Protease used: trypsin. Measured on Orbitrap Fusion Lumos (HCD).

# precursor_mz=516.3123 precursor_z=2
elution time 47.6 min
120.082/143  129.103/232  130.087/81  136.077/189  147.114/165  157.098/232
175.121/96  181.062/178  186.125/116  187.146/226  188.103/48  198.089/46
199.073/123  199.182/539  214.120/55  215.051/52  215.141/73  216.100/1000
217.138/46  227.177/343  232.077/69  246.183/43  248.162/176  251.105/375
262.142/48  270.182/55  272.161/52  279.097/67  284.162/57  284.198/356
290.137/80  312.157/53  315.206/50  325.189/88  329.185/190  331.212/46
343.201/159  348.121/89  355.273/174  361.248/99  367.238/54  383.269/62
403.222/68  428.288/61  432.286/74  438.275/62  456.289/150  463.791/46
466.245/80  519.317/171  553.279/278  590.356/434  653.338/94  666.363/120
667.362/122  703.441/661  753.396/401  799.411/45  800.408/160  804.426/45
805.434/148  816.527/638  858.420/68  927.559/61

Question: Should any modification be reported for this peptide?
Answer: No, none.

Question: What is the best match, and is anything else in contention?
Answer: SQILASAITK [99%]

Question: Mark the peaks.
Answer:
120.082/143[unknown]  129.103/232[y(1)-H2O]  130.087/81[y(1)-NH3]  136.077/189[unknown]  147.114/165[y(1)]  157.098/232[unknown]
175.121/96[unknown]  181.062/178[unknown]  186.125/116[unknown]  187.146/226[unknown]  188.103/48[a(2)]  198.089/46[b(2)-H2O]
199.073/123[b(2)-NH3]  199.182/539[unknown]  214.120/55[unknown]  215.051/52[unknown]  215.141/73[unknown]  216.100/1000[b(2)]
217.138/46[unknown]  227.177/343[unknown]  232.077/69[unknown]  246.183/43[unknown]  248.162/176[y(2)]  251.105/375[unknown]
262.142/48[unknown]  270.182/55[unknown]  272.161/52[internal LAS]  279.097/67[unknown]  284.162/57[unknown]  284.198/356[unknown]
290.137/80[unknown]  312.157/53[b(3)-NH3]  315.206/50[unknown]  325.189/88[unknown]  329.185/190[b(3)]  331.212/46[unknown]
343.201/159[internal LASA]  348.121/89[unknown]  355.273/174[unknown]  361.248/99[y(3)]  367.238/54[unknown]  383.269/62[unknown]
403.222/68[unknown]  428.288/61[unknown]  432.286/74[y(4)]  438.275/62[unknown]  456.289/150[unknown]  463.791/46[y(9)-H2O(2+)]
466.245/80[unknown]  519.317/171[y(5)]  553.279/278[unknown]  590.356/434[y(6)]  653.338/94[unknown]  666.363/120[unknown]
667.362/122[unknown]  703.441/661[y(7)]  753.396/401[unknown]  799.411/45[unknown]  800.408/160[unknown]  804.426/45[unknown]
805.434/148[unknown]  816.527/638[y(8)]  858.420/68[unknown]  927.559/61[y(9)-NH3]

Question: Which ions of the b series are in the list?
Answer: b2 and b3.

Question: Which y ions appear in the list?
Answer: y1, y2, y3, y4, y5, y6, y7 and y8.